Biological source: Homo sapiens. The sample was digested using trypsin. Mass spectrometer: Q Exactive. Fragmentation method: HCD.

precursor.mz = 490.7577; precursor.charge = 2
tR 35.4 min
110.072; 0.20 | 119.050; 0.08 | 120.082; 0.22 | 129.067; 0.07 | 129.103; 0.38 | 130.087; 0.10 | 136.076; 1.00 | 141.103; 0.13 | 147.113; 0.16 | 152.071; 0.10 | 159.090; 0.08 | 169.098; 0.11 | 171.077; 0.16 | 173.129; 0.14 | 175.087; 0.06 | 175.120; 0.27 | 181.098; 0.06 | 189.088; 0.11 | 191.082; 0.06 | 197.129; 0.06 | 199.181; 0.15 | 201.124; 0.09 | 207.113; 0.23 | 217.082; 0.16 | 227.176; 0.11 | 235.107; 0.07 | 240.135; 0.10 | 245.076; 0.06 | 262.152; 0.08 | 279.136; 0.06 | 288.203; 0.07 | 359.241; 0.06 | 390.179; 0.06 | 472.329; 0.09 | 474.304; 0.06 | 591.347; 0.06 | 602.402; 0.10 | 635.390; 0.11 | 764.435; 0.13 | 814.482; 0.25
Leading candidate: TDEYLLAR 99%
Mods: none; Elemental formula: C43H69N11O15; Theoretical neutral mass: 979.4975 Da; Matched intensity: 34%; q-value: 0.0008; Source protein: Disabled homolog 2 (DAB2, P98082); Location: 35-42; Taxon: Homo sapiens
Peak labels: 136.076 imm Y, 175.120 y1, 189.088 a2, 217.082 b2, 359.241 y3, 472.329 y4, 635.390 y5, 764.435 y6